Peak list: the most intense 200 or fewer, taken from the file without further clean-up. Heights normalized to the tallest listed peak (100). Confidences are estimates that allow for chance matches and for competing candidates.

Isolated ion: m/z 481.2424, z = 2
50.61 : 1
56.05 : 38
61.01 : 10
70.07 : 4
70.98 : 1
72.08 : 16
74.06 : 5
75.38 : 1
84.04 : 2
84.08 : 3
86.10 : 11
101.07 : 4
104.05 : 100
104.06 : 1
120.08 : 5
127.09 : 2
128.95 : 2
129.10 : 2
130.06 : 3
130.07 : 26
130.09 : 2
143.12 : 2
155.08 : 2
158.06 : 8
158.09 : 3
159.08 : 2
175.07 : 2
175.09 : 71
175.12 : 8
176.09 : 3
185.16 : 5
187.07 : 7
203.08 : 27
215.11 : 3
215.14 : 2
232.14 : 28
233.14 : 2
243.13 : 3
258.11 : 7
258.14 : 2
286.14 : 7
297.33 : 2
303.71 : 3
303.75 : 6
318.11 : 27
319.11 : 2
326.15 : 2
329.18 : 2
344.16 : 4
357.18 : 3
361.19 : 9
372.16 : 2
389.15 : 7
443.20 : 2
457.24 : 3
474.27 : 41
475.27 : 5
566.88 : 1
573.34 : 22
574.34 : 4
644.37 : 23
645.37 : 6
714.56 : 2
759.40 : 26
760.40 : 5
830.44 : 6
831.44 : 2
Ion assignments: 232.14 [y2 +GR]; 474.27 [y4 +IE]; 573.34 [y5 +V]; 644.37 [y6 +A]; 759.40 [y7 +D]; 830.44 [y8 +A]; 203.08 [b2 +MA]; 318.11 [b3 +D]; 389.15 [b4 +A]; 158.09 [y1-17]; 215.11 [y2-17]; 344.16 [y3-17]; 457.24 [y4-17]; 175.09 [a2]; 159.08 [AD-28 internal]; 187.07 [AD internal]; 215.14 [IE-28 internal]; 243.13 [IE internal]; 258.11 [ADA internal]; 286.14 [DAV internal]; 357.18 [ADAV internal]; 72.08 [imm. V]; 84.04 [imm. E-18]; 86.10 [imm. L/I]; 104.05 [imm. M]; 176.09 [a2 isotope]; 233.14 [y2 isotope]; 319.11 [b3 isotope]; 475.27 [y4 isotope]; 574.34 [y5 isotope]; 645.37 [y6 isotope]; 760.40 [y7 isotope]; 831.44 [y8 isotope]
Top hit: MADAVIEGR
Posterior probability: 99%
PTMs: none
Formula: C39H68N12O14S
Error: +0.4 ppm
Backbone bonds with an ion: 6 of 8
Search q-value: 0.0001
Protein: Small ribosomal subunit protein uS2 (rpsB, A0A3F3H1K1)
Precursor neutral mass: 960.470 Da
Stretches of unproven order: I6-E7, G8-R9

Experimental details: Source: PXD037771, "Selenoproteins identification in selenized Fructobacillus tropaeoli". Taxon: Fructobacillus tropaeoli. Sample details: strain: CRL 2034; material: cell-free extract; medium: MRSf; time: 24 h growth; extract: size-exclusion chromatography selenium peak fraction, trypsin digest. Digest: trypsin. MS instrument: Q Exactive HF | fragmentation: HCD.